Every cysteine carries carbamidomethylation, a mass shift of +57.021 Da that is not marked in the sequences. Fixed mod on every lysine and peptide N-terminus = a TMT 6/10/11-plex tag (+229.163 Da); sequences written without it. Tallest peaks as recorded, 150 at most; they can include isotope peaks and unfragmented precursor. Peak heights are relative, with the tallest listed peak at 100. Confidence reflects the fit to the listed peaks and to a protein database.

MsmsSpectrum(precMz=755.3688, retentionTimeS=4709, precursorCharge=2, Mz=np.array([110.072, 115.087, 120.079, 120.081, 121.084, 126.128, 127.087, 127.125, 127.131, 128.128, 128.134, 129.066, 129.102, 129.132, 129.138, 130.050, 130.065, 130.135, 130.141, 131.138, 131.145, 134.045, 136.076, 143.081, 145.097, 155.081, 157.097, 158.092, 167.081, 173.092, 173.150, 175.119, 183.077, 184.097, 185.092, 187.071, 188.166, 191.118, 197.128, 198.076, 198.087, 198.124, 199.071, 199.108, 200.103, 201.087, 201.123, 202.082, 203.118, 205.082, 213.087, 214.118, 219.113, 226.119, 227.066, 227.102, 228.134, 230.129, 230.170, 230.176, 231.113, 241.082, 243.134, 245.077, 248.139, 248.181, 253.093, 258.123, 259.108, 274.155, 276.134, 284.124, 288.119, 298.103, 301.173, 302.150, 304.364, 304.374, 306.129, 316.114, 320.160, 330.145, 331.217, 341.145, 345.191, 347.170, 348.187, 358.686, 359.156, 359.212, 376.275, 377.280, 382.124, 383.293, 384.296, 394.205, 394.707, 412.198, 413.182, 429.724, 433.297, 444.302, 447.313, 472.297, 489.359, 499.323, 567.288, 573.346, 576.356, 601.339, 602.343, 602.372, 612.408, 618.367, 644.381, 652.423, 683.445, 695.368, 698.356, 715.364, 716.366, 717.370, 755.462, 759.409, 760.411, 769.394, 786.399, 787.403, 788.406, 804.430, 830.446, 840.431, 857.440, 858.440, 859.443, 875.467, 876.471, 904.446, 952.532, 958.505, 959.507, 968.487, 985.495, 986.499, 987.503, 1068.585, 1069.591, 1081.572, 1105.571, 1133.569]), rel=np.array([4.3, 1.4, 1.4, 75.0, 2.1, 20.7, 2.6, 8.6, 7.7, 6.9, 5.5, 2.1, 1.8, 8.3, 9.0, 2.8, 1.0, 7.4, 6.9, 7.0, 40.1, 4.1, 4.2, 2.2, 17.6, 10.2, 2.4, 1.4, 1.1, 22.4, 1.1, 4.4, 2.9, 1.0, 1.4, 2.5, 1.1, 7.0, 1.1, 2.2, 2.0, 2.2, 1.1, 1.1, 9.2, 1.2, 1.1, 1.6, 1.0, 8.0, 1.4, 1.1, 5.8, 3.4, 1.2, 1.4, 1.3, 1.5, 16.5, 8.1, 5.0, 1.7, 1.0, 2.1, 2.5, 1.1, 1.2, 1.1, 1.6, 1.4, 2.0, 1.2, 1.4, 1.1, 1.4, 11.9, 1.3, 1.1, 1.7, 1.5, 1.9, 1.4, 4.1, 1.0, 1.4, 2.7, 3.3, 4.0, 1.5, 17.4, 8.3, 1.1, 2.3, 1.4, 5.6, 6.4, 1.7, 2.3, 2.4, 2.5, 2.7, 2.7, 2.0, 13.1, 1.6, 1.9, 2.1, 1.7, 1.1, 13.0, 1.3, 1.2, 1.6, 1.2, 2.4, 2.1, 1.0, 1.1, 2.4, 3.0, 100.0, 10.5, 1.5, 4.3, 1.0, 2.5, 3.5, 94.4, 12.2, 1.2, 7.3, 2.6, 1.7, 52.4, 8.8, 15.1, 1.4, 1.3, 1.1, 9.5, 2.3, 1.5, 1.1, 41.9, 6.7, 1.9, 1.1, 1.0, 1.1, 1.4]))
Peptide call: EIEDAAQFATAD, near certain
PTMs: only the fixed ones | Formula: C62[13C]4H101N14[15N]O25 | Calculated monoisotopic mass: 1508.7198 Da | Explained intensity: 80% | Bond coverage: 11 of 11 | Peptide ends: one end was not made by the enzyme | Residues the ladder does not order: none
Interpreted peaks:
115.087	internal AA-CO
120.081	immonium F
121.084	immonium F M+1
126.128	tag reporter
127.125	tag reporter
127.131	tag reporter
128.128	tag reporter
128.134	tag reporter
129.132	tag reporter
129.138	tag reporter
130.135	tag reporter
130.141	tag reporter
131.138	tag reporter
131.145	tag reporter
134.045	y1
143.081	internal AA
145.097	internal AT-CO
155.081	internal AT-H2O
173.092	internal AT
187.071	y2-H2O
191.118	internal FA-CO
200.103	internal AQ
205.082	y2
219.113	internal FA
227.066	internal ED-H2O
230.170	whole tag
243.134	internal IE
245.077	internal ED
248.139	internal QF-CO
276.134	internal QF
288.119	y3-H2O
298.103	internal EDA-H2O
302.150	internal FAT-H2O
306.129	y3
316.114	internal EDA
320.160	internal FAT
331.217	a1
347.170	internal AQF
359.156	y4-H2O
359.212	b1
444.302	a2
472.297	b2
573.346	a3
601.339	b3
602.343	b3 M+1
698.356	b4-H2O
716.366	b4
717.370	b4 M+1
759.409	a5
760.411	a5 M+1
769.394	b5-H2O
787.403	b5
788.406	b5 M+1
830.446	a6
840.431	b6-H2O
858.440	b6
859.443	b6 M+1
958.505	a7
959.507	a7 M+1
968.487	b7-H2O
986.499	b7
987.503	b7 M+1
1105.571	a8
1133.569	b8

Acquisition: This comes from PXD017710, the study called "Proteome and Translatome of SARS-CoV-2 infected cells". The sample was obtained from Homo sapiens. The sample: run type: fraction series; material: cells; fraction: 1. Proteolytic enzyme: trypsin. Fragment spectra were generated by HCD and measured on Q Exactive HF.